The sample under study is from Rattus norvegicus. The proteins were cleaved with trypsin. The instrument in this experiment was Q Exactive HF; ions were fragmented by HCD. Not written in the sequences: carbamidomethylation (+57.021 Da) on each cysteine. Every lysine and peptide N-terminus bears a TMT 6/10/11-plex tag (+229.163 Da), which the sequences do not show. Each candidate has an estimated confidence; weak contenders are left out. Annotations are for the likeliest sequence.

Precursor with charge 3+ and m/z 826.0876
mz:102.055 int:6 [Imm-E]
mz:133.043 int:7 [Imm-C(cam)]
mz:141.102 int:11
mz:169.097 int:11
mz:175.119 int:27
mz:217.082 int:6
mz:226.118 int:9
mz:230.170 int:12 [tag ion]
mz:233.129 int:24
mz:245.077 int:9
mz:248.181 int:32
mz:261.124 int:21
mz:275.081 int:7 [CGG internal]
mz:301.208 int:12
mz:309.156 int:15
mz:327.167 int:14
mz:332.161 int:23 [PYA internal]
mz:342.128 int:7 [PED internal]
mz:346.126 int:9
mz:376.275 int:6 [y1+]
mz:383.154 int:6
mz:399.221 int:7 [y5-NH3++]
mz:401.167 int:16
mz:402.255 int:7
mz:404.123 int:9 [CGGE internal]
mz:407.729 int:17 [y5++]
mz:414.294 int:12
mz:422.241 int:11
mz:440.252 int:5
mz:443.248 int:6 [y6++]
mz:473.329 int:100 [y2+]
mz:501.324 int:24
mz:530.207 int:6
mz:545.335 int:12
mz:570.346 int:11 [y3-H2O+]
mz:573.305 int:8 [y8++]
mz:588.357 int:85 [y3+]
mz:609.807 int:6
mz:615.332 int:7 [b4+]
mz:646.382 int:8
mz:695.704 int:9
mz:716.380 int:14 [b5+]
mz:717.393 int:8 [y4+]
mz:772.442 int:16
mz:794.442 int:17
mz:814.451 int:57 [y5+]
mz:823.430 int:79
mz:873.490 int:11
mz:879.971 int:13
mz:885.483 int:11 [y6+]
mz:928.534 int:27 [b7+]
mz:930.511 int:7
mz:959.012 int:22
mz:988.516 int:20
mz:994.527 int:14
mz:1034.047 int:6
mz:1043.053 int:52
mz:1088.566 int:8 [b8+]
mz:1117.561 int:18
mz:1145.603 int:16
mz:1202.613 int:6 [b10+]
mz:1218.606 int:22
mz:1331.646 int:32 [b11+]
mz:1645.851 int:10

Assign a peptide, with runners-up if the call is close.
EQGATVLCGGEPYAPEDPK
Chance of being right: 0.99

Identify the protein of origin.
4-trimethylaminobutyraldehyde dehydrogenase (Aldh9a1, Q9JLJ3), residues 348 to 366.

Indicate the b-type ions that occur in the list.
b4, b5, b7, b8, b10 and b11.

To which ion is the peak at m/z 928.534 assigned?
For m/z 928.534, the assignment is b7+: the first 7 residues (EQGATVL), charge 1+.